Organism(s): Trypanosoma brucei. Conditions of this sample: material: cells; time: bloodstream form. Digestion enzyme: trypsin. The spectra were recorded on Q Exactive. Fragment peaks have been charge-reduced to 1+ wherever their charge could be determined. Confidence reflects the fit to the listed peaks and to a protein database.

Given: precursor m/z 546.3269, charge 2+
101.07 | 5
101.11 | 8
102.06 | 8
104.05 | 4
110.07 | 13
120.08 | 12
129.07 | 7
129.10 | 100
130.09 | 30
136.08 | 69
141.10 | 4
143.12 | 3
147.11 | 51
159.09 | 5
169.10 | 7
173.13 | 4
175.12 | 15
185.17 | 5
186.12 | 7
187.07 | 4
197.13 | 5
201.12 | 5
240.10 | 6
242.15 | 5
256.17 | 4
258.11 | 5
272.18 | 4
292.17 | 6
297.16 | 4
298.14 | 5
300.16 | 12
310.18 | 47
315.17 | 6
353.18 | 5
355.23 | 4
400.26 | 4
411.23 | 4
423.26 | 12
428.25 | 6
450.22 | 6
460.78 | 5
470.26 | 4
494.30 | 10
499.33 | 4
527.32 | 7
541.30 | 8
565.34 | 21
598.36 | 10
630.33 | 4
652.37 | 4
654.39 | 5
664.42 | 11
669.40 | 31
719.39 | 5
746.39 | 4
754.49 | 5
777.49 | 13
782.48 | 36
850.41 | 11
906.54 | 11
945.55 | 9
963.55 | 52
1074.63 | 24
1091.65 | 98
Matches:
- KGELVAALYK, 99%
Chemical formula: C51H86N12O14 | Theoretical neutral mass: 1090.6386 Da | Precursor mass error: +0.6 ppm | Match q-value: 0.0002 | Protein match: Uncharacterized protein (Tb11.01.5780, Q382B8) | Location: 744-753 | Organism: Trypanosoma brucei | Order not shown by the fragments: none
Peak assignments: 129.10 -> y1-H2O, 1091.65 -> precursor, 136.08 -> imm Y, 963.55 -> y9, 147.11 -> y1, 310.18 -> y2, 782.48 -> b8, 669.40 -> b7, 130.09 -> y1-NH3, 565.34 -> y5, 777.49 -> y7, 300.16 -> int. GEL, 423.26 -> y3, 906.54 -> y8, 598.36 -> b6, 494.30 -> y4, 945.55 -> b9, 102.06 -> imm E, 101.11 -> a1, 186.12 -> b2, 527.32 -> b5, 169.10 -> b2-NH3, 315.17 -> b3, 292.17 -> y2-H2O, 428.25 -> b4, 298.14 -> b3-NH3, 242.15 -> int. VAA, 754.49 -> a8, 652.37 -> b7-NH3, 355.23 -> int. LVAA, 187.07 -> int. GE, 297.16 -> b3-H2O, 411.23 -> b4-NH3, 256.17 -> int. AAL